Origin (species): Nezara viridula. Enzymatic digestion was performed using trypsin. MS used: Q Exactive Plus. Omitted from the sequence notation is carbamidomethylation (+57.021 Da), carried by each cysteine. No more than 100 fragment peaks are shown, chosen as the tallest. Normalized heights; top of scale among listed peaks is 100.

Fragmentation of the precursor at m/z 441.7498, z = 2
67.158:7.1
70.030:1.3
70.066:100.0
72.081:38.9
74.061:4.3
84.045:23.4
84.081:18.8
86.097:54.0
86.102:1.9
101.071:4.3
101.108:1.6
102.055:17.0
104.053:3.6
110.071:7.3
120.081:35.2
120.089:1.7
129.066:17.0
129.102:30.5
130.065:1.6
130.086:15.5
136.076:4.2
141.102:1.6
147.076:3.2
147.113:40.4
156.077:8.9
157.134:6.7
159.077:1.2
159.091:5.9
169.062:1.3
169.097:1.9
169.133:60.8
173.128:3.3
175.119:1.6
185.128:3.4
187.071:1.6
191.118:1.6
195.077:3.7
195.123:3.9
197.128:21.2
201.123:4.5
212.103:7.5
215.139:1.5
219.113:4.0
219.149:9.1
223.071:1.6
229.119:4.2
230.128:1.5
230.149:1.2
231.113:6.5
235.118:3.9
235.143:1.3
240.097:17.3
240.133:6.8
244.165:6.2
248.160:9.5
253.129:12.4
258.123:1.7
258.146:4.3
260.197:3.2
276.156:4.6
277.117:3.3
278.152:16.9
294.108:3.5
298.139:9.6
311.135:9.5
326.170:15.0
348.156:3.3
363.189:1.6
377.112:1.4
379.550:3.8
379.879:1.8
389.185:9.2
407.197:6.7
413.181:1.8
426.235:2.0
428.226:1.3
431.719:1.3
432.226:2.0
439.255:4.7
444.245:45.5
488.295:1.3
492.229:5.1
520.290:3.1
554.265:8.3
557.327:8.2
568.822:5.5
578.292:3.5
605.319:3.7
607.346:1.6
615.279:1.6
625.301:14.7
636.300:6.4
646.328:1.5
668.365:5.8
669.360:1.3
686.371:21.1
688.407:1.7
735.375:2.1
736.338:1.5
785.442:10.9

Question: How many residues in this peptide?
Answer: 8 amino acid residues.

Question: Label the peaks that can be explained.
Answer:
y1 +K	147.113
y2 +E	276.156
y4 +PA	444.245
y5 +I	557.327
y6 +E	686.371
y7 +V	785.442
b2 +PV	197.128
b3 +E	326.170
b4 +I	439.255
b6 +PA	607.346
y1-H2O	129.102
y1-NH3	130.086
y2-H2O	258.146
y4-H2O	426.235
y6-H2O	668.365
a2	169.133
internal-PA-CO	141.102
internal-PA	169.097
internal-VE-CO	201.123
internal-VE	229.119
internal-PAE	298.139
P immonium	70.066
V immonium	72.081
E-H2O immonium	84.045
K-NH3 immonium	84.081
L/I immonium	86.097
K immonium	101.108
E immonium	102.055

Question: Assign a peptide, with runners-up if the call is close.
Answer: PVEIPAEK, probability 99%

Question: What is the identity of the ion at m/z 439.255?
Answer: The ion observed at m/z 439.255 is b4. It represents the first 4 residues (PVEI), charge 1+.

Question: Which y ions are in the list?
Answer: y1, y2, y4, y5, y6 and y7.

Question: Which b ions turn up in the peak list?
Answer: b2, b3, b4 and b6.